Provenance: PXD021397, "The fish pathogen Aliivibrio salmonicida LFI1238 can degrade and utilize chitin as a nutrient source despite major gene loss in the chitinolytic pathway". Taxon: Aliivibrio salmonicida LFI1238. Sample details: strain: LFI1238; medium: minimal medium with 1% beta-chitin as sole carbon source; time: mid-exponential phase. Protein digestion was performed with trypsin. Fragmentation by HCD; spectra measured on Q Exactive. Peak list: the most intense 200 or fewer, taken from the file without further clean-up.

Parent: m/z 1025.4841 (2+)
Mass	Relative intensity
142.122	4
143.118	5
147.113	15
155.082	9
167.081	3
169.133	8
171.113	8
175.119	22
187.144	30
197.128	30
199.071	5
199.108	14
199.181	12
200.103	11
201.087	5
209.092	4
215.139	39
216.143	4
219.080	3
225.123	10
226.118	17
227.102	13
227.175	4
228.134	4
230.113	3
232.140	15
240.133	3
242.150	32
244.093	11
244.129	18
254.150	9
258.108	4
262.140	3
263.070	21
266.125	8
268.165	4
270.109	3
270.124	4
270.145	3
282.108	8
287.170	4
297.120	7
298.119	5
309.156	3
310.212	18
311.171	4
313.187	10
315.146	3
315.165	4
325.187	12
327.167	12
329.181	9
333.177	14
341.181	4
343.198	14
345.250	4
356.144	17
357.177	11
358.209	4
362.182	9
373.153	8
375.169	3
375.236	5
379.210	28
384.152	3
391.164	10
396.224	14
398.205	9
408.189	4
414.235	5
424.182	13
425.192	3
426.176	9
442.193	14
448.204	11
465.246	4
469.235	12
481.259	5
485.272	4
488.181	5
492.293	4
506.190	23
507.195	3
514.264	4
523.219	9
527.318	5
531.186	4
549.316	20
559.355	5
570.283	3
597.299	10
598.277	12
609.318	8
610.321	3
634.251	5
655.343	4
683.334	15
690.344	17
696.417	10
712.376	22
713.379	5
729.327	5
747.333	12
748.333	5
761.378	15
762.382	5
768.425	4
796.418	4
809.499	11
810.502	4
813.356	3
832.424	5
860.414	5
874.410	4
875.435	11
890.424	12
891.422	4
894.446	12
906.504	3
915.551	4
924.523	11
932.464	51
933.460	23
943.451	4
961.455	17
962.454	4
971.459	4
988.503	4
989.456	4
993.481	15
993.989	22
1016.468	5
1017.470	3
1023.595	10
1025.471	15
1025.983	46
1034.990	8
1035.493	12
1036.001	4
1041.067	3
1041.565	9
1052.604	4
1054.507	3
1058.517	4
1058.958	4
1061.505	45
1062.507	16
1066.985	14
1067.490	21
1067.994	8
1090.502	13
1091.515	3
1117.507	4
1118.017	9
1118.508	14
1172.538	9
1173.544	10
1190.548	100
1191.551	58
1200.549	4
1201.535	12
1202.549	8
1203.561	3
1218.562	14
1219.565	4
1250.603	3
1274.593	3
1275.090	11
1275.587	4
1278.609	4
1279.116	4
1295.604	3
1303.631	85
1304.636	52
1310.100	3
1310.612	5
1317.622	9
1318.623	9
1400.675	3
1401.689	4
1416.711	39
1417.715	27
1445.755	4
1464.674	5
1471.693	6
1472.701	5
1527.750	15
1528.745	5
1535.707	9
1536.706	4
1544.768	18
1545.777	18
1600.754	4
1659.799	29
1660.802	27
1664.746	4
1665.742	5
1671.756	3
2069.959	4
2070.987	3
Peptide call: M[Oxidation]DKDQLIEEGYYGIFGR 99%
Modified residues: oxidation on M1 | Chemical formula: C91H136N22O30S | Theoretical neutral mass: 2048.9513 Da | Mass error: +1.1 ppm | Bonds covered: 15 of 16 | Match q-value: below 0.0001 | Neutral mass: 2048.954 Da | Stretches of unproven order: M1-D2
Peaks accounted for:
143.118  GI-CO internal
171.113  GI internal
175.119  y1
199.071  b2-CH4SO
199.181  LI-CO internal
227.175  LI internal
232.140  y2
242.150  QL internal
244.093  DQ internal
244.129  DK internal
263.070  b2
327.167  b3-CH4SO
357.177  DQL internal
362.182  y3-NH3
373.153  b3-H2O
379.210  y3
391.164  b3
442.193  b4-CH4SO
485.272  KDQL internal
488.181  b4-H2O
492.293  y4
506.190  b4
507.195  b4 iso1
549.316  y5
634.251  b5
683.334  b6-CH4SO
712.376  y6
713.379  y6 iso1
729.327  b6-H2O
747.333  b6
748.333  b6 iso1
796.418  b7-CH4SO
832.424  a7
860.414  b7
875.435  y7
894.446  y15^2
932.464  y8
933.460  y8 iso1
943.451  y16-NH3^2
971.459  b8-H2O
989.456  b8
993.481  precursor-CH4SO^2
993.989  precursor-CH4SO^2 iso1
1016.468  precursor-H2O^2
1054.507  b9-CH4SO
1061.505  y9
1062.507  y9 iso1
1118.508  b9
1172.538  y10-H2O
1173.544  y10-H2O iso1
1190.548  y10
1191.551  y10 iso1
1274.593  b11-CH4SO
1275.587  b11-CH4SO iso1
1303.631  y11
1304.636  y11 iso1
1416.711  y12
1417.715  y12 iso1
1527.750  y13-NH3
1528.745  y13-NH3 iso1
1544.768  y13
1545.777  y13 iso1
1659.799  y14
1660.802  y14 iso1
1671.756  b14
Another precursor seems to contribute: ITIQASGGLTPEEIEAM[Oxidation]VQEAEANKDADK, 3+, precursor 1025.50. Ions: y1 147.113, b2 215.139, y2 262.140, y3 333.177, y4 448.204, b5 527.318, y6 690.344, y7 761.378, y8 890.424, y9 961.455, y10 1090.502, y11 1218.562, y12 1317.622, y14 1535.707, y15 1664.746